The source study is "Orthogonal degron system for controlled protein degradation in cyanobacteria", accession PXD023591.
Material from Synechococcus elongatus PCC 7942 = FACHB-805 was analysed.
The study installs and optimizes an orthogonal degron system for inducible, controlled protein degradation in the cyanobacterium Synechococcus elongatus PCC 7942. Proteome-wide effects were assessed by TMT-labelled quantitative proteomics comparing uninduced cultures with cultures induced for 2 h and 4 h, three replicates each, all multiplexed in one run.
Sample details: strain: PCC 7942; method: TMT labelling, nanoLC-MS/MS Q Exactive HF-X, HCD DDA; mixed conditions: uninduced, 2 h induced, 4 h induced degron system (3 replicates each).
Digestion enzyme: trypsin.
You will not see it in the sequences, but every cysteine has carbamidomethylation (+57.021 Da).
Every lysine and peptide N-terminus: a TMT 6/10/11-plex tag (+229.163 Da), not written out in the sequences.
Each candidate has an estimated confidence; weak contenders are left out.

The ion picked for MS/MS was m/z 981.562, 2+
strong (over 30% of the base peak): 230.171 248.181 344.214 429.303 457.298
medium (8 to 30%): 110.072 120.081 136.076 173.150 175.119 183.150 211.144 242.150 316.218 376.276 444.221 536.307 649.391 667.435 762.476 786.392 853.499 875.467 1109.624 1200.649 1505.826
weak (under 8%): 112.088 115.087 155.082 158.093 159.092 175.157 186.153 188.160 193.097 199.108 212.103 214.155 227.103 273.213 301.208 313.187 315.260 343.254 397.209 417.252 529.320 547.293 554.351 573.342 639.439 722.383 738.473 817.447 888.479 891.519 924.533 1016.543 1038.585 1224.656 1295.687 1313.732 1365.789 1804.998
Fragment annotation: [(120.081, "immonium F"), (183.150, "int. LP-CO"), (211.144, "int. LP"), (230.171, "intact tag"), (316.218, "a1"), (344.214, "b1"), (376.276, "y1"), (397.209, "int. PLAD"), (429.303, "a2"), (457.298, "b2"), (536.307, "y2"), (554.351, "b3"), (639.439, "a4"), (649.391, "y3"), (667.435, "b4"), (738.473, "b5"), (762.476, "y4"), (853.499, "b6"), (891.519, "y5"), (924.533, "b7"), (1038.585, "y6"), (1109.624, "y7"), (1200.649, "b9"), (1224.656, "y8"), (1295.687, "y9"), (1313.732, "b10"), (1505.826, "y11")]
First choice: NLPLADAFELICK (secure)
Monoisotopic mass: 1961.1062 Da | Intensity explained: 61% | Measured neutral mass: 1961.109 Da